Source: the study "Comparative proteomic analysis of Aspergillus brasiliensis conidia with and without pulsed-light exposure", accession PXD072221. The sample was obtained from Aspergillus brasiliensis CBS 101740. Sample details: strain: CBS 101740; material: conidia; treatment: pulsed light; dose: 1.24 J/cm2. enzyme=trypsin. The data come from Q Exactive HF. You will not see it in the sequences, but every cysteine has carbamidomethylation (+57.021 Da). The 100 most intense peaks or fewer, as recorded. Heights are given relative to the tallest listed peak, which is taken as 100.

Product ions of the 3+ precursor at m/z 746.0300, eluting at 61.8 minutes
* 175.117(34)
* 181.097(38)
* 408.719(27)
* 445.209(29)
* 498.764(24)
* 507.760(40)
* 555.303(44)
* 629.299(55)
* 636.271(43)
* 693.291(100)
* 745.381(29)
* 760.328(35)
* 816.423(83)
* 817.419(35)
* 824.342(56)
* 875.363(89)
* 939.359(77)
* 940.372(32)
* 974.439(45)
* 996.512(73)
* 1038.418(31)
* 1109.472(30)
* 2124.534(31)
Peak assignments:
175.117: y1
629.299: y6-CH4SO
636.271: y5
693.291: y6
816.423: b8
817.419: b8 M+1
824.342: y7
875.363: y8-CH4SO
939.359: y8
996.512: b10-H2O
1038.418: y9
1109.472: y10
Possible identities: {"IPSAVGYQPTLAVDMGGM[Oxidation]QER": "fairly confident, 90%"}
Theoretical neutral mass: 2235.0664 Da
Error: +0.8 ppm
Intensity explained: 65%
Bond coverage: 8 of 20
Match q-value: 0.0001
Source protein: ATP synthase subunit beta (ASPBRDRAFT_228390, A0A1L9UZR1)
Location: 312-332
Species: Aspergillus brasiliensis
Measured neutral mass: 2235.068 Da